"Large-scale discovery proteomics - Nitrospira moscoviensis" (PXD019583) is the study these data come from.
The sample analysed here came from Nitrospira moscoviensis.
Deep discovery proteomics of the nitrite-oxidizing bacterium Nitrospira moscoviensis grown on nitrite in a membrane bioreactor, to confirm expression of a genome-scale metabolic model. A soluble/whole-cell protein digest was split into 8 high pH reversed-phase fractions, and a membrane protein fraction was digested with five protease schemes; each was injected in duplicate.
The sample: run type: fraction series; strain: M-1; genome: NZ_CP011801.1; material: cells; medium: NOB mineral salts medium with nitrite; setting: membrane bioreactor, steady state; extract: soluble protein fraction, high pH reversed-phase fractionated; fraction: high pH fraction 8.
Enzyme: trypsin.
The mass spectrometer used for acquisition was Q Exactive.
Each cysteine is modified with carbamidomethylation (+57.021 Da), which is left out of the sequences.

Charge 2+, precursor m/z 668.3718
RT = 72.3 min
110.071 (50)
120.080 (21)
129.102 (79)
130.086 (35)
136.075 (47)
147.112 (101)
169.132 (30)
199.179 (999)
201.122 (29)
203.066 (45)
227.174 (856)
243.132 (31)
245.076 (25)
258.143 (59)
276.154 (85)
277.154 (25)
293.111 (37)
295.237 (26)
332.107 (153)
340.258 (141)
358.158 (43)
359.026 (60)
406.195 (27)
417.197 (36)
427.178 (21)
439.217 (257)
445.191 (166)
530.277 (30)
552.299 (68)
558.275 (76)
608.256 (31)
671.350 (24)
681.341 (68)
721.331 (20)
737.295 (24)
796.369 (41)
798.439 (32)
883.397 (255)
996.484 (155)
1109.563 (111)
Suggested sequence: LLLISDEIYEK
Confidence in the match: very high
Lower-ranked matches: none close
Modifications: none
Molecular formula: C62H102N12O20
Error: -3.2 ppm
Bond coverage: 9 of 10
From protein: Aminotransferase (aspC, A0A0K2GBZ8)
Location: 197-207
Observed mass: 1334.729 Da
Residues whose order the peaks leave open: none
Peak assignments: 129.102 y1-H2O, 130.086 y1-NH3, 136.075 Y immonium, 147.112 y1, 199.179 a2, 201.122 int IS, 203.066 int SD, 227.174 b2, 243.132 int EI, 245.076 int DE, 258.143 y2-H2O, 276.154 y2, 277.154 int IY, 293.111 int YE, 332.107 int SDE, 340.258 b3, 358.158 int DEI, 406.195 int EIY, 439.217 y3, 445.191 int ISDE, 552.299 y4, 681.341 y5, 796.369 y6, 883.397 y7, 996.484 y8, 1109.563 y9